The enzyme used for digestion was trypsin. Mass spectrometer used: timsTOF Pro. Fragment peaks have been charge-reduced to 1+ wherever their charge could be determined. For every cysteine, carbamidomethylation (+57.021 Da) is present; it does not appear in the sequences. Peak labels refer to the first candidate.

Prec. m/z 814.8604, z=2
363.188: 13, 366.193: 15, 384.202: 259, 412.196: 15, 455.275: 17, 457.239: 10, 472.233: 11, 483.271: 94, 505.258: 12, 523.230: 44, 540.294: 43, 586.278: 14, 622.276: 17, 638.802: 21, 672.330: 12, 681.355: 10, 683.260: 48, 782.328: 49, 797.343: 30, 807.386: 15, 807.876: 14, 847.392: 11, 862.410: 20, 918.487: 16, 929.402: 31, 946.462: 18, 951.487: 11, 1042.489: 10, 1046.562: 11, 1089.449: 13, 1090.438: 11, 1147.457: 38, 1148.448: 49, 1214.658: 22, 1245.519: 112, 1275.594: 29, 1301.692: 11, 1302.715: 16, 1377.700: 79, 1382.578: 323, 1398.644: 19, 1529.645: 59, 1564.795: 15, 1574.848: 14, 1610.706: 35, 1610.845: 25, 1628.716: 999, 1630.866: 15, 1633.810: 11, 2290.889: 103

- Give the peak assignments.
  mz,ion
1628.716,precursor
1382.578,y11
384.202,b3
1245.519,y10
483.271,b4
1529.645,y12
782.328,y6
683.260,y5
523.230,y4
540.294,b5
929.402,y7
946.462,b8
455.275,a4
366.193,b3-18
847.392,b7

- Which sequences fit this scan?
  VFHVGCFVCSTCR, almost certain

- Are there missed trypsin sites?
  Zero.

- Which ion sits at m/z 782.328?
  At m/z 782.328: y6, corresponding to the last 6 residues (VCSTCR), charge 1+.

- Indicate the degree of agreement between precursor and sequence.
  Theoretical m/z = 814.8602, thus error = +0.3 ppm.

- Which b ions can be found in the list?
  b3, b4, b5, b7 and b8.